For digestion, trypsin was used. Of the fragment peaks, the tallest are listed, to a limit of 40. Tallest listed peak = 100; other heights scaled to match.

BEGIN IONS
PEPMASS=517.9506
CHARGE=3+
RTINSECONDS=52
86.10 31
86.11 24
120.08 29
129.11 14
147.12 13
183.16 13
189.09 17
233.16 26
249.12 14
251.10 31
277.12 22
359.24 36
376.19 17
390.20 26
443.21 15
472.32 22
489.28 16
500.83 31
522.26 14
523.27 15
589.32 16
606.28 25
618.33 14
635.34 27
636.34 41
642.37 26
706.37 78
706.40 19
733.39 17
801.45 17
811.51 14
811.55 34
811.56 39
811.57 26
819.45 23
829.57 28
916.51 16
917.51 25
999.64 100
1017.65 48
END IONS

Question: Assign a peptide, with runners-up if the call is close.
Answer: {"LFEVFPLALM(ox)VEK": "firm, 99%"}

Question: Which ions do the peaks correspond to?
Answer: 522.26 y4 | 635.34 y5 | 706.37 y6 | 819.45 y7 | 916.51 y8 | 390.20 b3 | 636.34 b5 | 733.39 b6 | 917.51 b8 | 801.45 y7-H2O | 618.33 b5-H2O | 233.16 a2 | 376.19 FEV internal